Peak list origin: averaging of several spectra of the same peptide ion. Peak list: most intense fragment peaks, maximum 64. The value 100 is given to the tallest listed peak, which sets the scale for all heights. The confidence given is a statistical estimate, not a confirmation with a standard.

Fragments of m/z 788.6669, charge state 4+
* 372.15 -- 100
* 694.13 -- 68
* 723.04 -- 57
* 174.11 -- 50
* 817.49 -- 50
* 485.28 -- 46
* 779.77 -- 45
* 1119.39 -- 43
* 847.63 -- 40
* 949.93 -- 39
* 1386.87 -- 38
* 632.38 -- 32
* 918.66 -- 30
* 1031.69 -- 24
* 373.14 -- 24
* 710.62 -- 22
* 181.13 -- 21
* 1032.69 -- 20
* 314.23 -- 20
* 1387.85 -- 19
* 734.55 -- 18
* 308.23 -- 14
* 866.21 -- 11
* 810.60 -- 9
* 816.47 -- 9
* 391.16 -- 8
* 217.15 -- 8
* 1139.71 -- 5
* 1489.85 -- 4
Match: [Acetyl]-MESLEALVAHIQGLSGSPEELAHLHSLLK (90%)
Modified residues: acetylation on the N-terminus
Elemental formula: C139H227N37O44S
Cleavages seen: 12 of 28
Residues the ladder does not order: E2-E5, H10-G13, L14-S17, P18-E20, L24-K29
Fragment assignments: 174.11 (b1) | 372.15 (b3-18) | 373.14 (b3-18 isotope) | 485.28 (b4-18) | 632.38 (b5) | 694.13 (y12^2+) | 710.62 (y6) | 723.04 (y20^3+) | 779.77 (y22^3+) | 816.47 (b7) | 817.49 (y23^3+) | 847.63 (y7) | 866.21 (y16^2+) | 918.66 (y8) | 1031.69 (y9) | 1032.69 (y9 isotope) | 1119.39 (y21^2+) | 1386.87 (y12) | 1387.85 (y12 isotope) | 1489.85 (y28^2+)

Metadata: Taxon: Zea mays. Fragmented using HCD. Expect fragment mass errors of up to 0.5 m/z.